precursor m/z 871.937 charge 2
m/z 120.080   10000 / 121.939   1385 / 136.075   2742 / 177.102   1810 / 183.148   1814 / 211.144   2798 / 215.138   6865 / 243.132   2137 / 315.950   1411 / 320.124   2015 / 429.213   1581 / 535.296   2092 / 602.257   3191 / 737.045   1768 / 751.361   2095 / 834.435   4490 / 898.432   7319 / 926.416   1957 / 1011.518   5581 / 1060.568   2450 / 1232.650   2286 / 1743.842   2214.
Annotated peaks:
535.296 → y5
751.361 → y7
898.432 → y8
1011.518 → y9
243.132 → b2
834.435 → y8-CH4SO
1232.650 → y12-CH4SO
429.213 → b4-H2O
215.138 → a2
320.124 → int. GFD
120.080 → imm(F)
Top hit: ELGFDGLIFTDGLAM(ox)K (good)
Modified residues: oxidation on M15

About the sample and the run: The sample derives from Flavobacterium johnsoniae. Sample details: strain: CJ1827 (streptomycin-resistant derivative of ATCC 17061); material: cell lysate; medium: Casitone Yeast Extract (CYE); extract: anti-GFP co-immunoprecipitation after DSSO cross-linking. Proteins were cut into peptides with trypsin. Spectra from Q Exactive Plus. Multiply charged fragments may be listed at their singly charged m/z, since the data were charge-deconvoluted.